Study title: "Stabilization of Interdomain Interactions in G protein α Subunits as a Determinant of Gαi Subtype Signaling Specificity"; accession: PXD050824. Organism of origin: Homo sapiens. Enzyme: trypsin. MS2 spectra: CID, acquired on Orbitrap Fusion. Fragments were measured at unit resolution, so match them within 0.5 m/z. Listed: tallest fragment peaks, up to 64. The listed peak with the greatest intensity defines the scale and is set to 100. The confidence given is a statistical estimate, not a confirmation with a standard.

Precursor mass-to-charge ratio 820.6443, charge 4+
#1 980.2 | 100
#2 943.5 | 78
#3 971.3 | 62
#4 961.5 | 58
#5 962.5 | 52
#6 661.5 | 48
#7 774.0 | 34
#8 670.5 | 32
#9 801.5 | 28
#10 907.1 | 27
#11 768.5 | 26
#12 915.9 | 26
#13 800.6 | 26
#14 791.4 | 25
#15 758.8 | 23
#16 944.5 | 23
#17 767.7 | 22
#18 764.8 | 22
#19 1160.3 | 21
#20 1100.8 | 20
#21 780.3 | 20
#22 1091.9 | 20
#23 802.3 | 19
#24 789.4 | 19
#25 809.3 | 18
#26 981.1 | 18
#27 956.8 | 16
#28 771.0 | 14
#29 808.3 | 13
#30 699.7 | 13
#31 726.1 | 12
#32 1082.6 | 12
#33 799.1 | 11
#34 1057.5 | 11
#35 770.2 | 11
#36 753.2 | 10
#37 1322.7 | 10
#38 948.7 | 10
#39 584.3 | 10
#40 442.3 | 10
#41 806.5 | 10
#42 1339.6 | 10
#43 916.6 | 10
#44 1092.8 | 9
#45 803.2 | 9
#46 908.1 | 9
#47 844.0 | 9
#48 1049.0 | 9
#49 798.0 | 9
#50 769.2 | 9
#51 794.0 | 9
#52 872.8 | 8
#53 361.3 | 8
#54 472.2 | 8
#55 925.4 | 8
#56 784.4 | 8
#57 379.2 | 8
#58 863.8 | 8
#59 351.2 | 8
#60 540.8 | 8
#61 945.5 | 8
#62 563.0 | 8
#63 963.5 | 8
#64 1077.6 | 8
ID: none found